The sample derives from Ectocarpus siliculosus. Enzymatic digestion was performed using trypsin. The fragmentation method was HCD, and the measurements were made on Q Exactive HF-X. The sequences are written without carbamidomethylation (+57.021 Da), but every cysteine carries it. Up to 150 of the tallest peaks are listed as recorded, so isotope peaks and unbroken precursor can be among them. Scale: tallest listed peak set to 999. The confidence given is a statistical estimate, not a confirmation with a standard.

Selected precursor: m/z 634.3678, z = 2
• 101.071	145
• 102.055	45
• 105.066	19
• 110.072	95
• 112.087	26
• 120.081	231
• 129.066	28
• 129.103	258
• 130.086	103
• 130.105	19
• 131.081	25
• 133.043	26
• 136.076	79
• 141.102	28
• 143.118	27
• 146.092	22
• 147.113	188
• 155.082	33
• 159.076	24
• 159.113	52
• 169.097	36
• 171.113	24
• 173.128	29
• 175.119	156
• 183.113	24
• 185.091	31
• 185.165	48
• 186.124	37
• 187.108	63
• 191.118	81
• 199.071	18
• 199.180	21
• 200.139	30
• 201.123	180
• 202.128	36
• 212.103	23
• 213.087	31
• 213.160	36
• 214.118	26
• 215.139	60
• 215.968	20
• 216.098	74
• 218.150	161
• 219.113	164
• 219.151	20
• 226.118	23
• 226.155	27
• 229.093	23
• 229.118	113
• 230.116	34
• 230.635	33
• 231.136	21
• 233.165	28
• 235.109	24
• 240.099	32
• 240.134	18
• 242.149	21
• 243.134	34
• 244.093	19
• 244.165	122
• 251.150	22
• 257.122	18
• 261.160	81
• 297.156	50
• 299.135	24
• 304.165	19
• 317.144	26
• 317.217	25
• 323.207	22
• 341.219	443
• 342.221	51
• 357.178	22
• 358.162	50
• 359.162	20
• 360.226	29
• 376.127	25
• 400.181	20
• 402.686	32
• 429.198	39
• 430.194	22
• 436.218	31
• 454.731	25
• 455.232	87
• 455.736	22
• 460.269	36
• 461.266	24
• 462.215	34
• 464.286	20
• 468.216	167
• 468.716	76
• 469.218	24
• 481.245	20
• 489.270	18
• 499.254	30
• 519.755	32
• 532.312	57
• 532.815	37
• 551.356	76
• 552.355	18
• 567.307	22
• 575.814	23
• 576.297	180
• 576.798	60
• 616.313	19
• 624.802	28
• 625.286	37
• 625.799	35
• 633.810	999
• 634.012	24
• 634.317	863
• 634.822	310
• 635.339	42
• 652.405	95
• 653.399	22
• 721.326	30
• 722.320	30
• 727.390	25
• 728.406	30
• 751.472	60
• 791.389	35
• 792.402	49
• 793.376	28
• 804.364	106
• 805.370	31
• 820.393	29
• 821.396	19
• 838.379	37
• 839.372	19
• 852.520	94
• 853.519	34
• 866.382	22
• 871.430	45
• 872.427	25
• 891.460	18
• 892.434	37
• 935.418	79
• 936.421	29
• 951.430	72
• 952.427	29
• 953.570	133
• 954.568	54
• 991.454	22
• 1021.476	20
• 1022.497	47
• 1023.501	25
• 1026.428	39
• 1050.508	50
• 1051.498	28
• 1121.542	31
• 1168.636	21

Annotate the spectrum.
147.113 = y1 +K | 244.165 = y2 +P | 341.219 = y3 +P | 551.356 = y5 +PL | 652.405 = y6 +T | 751.472 = y7 +V | 852.520 = y8 +T | 953.570 = y9 +T | 187.108 = b2 +VS | 129.103 = y1-H2O | 130.086 = y1-NH3 | 226.155 = y2-H2O | 323.207 = y3-H2O | 532.312 = y10-H2O^2+ | 169.097 = b2-H2O | 297.156 = b3-H2O | 499.254 = b5-H2O | 159.113 = a2 | 299.135 = int SQT-H2O | 317.144 = int SQT | 101.071 = immonium Q | 130.105 = y1-H2O 13C | 342.221 = y3 13C | 532.815 = y10-H2O^2+ 13C | 552.355 = y5 13C | 853.519 = y8 13C | 954.568 = y9 13C

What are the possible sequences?
VSQTTVTPLPPK (prob. 99%)

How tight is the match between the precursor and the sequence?
Error in ppm: +2.1 (calculated m/z 634.3665).

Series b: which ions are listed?
b2.

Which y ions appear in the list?
y1, y2, y3, y5, y6, y7, y8 and y9.